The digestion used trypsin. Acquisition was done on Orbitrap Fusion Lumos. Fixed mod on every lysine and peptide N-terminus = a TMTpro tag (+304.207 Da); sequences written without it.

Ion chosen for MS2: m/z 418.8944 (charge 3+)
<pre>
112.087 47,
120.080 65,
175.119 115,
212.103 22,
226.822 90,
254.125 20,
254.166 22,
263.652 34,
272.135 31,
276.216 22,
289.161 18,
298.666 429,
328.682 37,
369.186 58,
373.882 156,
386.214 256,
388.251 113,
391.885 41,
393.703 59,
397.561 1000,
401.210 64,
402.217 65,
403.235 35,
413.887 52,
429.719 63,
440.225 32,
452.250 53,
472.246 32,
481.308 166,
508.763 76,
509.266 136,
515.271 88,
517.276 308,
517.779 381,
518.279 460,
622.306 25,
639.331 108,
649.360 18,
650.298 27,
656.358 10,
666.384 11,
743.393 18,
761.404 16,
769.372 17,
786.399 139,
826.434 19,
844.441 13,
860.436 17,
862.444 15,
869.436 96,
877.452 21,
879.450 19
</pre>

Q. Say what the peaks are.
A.
175.119  y1
289.161  y2
386.214  y3
656.358  y5
328.682  y5²⁺
402.217  y6²⁺
452.250  b1
272.135  y2-NH3
369.186  y3-NH3
639.331  y5-NH3
786.399  y6-NH3
393.703  y6-NH3²⁺
649.360  b3-CH4SO
397.561  prec-CH4SO³⁺
112.087  imm. R-NH3
120.080  imm. F

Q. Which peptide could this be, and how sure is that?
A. M[Oxidation]FNRPNR
Confidence: 0.99

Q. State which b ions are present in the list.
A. b1.

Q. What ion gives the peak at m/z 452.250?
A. That's b1 at m/z 452.250, in other words the first residue (M), charge 1+.

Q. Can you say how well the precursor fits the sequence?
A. The calculated m/z equals 418.8947; accordingly, the error equals -0.8 ppm.